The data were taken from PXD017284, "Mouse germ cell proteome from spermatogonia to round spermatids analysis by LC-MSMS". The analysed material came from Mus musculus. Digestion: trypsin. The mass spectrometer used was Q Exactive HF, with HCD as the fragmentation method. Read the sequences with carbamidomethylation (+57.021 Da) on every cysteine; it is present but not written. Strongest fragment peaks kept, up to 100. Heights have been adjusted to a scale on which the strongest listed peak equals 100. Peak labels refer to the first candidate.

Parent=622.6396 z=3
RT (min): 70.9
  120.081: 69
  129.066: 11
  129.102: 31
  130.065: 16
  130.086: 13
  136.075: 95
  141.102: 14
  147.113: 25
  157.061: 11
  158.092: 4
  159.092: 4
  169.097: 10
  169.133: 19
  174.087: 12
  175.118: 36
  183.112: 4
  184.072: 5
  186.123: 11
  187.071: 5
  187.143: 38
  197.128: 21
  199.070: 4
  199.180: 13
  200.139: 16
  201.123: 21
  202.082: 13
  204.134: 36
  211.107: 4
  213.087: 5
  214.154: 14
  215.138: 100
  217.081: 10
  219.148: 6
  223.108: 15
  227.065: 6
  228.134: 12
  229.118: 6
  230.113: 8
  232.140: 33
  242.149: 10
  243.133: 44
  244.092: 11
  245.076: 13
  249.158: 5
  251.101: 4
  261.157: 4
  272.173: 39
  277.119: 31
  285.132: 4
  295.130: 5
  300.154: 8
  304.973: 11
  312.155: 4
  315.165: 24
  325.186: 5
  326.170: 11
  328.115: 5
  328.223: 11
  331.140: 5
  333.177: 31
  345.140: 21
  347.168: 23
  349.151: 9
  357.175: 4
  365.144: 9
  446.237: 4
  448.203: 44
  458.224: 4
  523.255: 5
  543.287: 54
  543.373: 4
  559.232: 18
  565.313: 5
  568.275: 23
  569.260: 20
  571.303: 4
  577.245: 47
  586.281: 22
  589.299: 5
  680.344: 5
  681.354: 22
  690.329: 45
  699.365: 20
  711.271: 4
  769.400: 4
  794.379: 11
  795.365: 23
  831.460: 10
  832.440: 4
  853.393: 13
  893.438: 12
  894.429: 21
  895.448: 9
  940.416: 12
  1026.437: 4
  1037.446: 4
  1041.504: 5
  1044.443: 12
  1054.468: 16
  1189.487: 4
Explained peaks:
- 129.102: y1-H2O
- 130.086: y1-NH3
- 136.075: imm(Y)
- 147.113: y1
- 186.123: y2-H2O
- 204.134: y2
- 214.154: a2
- 242.149: b2
- 315.165: y3-H2O
- 325.186: b3-H2O
- 326.170: b3-NH3
- 333.177: y3
- 345.140: internal TQD
- 357.175: internal QDL
- 365.144: internal NSY
- 448.203: y4
- 458.224: internal LTQD
- 559.232: y5-H2O
- 568.275: b5-H2O
- 569.260: b5-NH3
- 577.245: y5
- 586.281: b5
- 681.354: b6-H2O
- 690.329: y6
- 699.365: b6
- 853.393: y7
- 940.416: y8
- 1037.446: y9-NH3
- 1054.468: y9
Candidates, best first:
1. QLTQDLLNSYIEN[Deamidated]EGK | confident, 99%
Mods: deamidation on N13
Theoretical neutral mass: 1864.9054 Da
Share of listed intensity explained: 39%
Cleavages seen: 12 of 15
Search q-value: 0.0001
Residues the ladder does not order: Q1-L2, T3-D5